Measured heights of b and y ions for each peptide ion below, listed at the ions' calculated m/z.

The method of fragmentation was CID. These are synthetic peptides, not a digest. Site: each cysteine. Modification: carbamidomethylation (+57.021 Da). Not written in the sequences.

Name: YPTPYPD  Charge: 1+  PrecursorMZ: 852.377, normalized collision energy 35
261.123;11.0 "b2"
362.171;31.0 "b3"
394.161;21.0 "y3"
459.224;11.0 "b4"
491.214;100.0 "y4"
592.261;44.0 "y5"
622.287;94.0 "b5"
689.314;14.0 "y6"
719.340;5.0 "b6"

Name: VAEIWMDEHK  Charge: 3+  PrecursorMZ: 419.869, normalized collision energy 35
171.113;10.0 "b2"
300.155;3.0 "b3"
330.145;2.0 "y5++"
479.726;11.0 "y7++"
528.241;5.0 "y4"
544.247;58.0 "y8++"
579.766;100.0 "y9++"
659.282;4.0 "y5"
845.361;4.0 "y6"

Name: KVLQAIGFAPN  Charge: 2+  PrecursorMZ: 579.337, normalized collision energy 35
230.114;61.0 "y2"
301.151;28.0 "y3"
341.255;3.0 "b3"
429.266;1.0 "b8++"
448.219;3.0 "y4"
464.784;1.0 "b9++"
469.313;5.0 "b4"
505.241;47.0 "y5"
513.311;8.0 "b10++"
540.350;7.0 "b5"
618.325;7.0 "y6"
653.434;63.0 "b6"
689.362;7.0 "y7"
710.456;4.0 "b7"
817.420;5.0 "y8"
857.524;49.0 "b8"
928.561;100.0 "b9"
930.504;6.0 "y9"

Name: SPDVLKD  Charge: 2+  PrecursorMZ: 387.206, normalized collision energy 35
134.045;16.0 "y1"
185.092;39.0 "b2"
262.140;21.0 "y2"
295.163;8.0 "y5++"
300.119;21.0 "b3"
320.687;11.0 "b6++"
343.690;100.0 "y6++"
375.224;51.0 "y3"
399.187;22.0 "b4"
474.292;18.0 "y4"
512.271;35.0 "b5"
589.319;100.0 "y5"
640.366;25.0 "b6"
686.372;6.0 "y6"

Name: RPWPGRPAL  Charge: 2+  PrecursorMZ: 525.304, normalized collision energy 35
203.139;9.3 "y2"
254.161;25.6 "b2"
269.150;7.0 "b4++"
297.661;1.2 "b5++"
300.192;58.2 "y3"
305.687;3.5 "y6++"
375.712;100.0 "b6++"
398.727;2.3 "y7++"
424.238;7.0 "b7++"
440.240;23.3 "b3"
447.253;15.1 "y8++"
456.293;3.5 "y4"
459.756;73.2 "b8++"
513.314;7.0 "y5"
537.293;2.3 "b4"
594.315;14.0 "b5"
610.367;44.2 "y6"
750.416;15.1 "b6"
796.446;18.6 "y7"
893.499;82.6 "y8"
918.506;2.3 "b8"

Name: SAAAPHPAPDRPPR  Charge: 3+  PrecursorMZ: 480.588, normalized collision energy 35
159.076;6.0 "b2"
185.116;5.0 "y3++"
230.114;15.0 "b3"
263.166;4.0 "y4++"
301.151;8.0 "b4"
369.224;1.0 "y3"
404.725;9.0 "y7++"
453.251;19.0 "y8++"
521.781;4.0 "y9++"
525.326;2.0 "y4"
535.262;2.0 "b6"
570.307;100.0 "y10++"
605.826;14.0 "y11++"
633.323;2.0 "b13++"
641.344;35.0 "y12++"
915.432;1.0 "b10"

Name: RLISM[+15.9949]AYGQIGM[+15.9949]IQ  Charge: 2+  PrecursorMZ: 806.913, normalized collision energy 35
260.160;12.0 "y2"
270.192;1.0 "b2"
383.277;12.0 "b3"
407.196;3.0 "y3"
464.217;20.0 "y4"
470.309;3.0 "b4"
575.308;4.0 "b10++"
577.301;25.0 "y5"
603.819;11.0 "b11++"
617.344;12.0 "b5"
677.336;79.0 "b12++"
688.381;19.0 "b6"
705.360;6.0 "y6"
733.878;100.0 "b13++"
762.381;29.0 "y7"
851.444;48.0 "b7"
908.466;12.0 "b8"
925.445;14.0 "y8"
996.482;8.0 "y9"
1036.524;48.0 "b9"
1143.517;3.0 "y10"
1149.609;92.0 "b10"
1206.630;11.0 "b11"
1230.549;17.0 "y11"
1343.633;2.0 "y12"
1353.665;29.0 "b12"
1466.749;13.0 "b13"

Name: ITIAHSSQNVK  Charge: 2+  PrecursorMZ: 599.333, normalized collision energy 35
215.139;6.7 "b2"
246.181;4.4 "y2"
268.663;4.4 "b5++"
328.223;4.4 "b3"
360.224;4.4 "y3"
399.260;11.1 "b4"
400.206;26.7 "y7++"
419.725;2.2 "b8++"
435.725;24.4 "y8++"
476.746;4.4 "b9++"
488.283;6.7 "y4"
492.267;46.7 "y9++"
526.280;11.1 "b10++"
536.319;31.1 "b5"
542.791;35.5 "y10++"
575.315;22.2 "y5"
623.351;11.1 "b6"
662.347;68.9 "y6"
710.383;2.2 "b7"
799.406;95.6 "y7"
838.442;11.1 "b8"
870.443;57.8 "y8"
952.485;8.9 "b9"
983.527;22.2 "y9"
1051.553;100.0 "b10"

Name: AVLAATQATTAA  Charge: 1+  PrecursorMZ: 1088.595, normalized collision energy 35
527.319;1.8 "b6"
655.377;7.1 "b7"
663.331;5.4 "y7"
726.414;19.6 "b8"
734.368;3.6 "y8"
827.462;12.5 "b9"
918.489;3.6 "y10"
928.510;25.0 "b10"
999.547;100.0 "b11"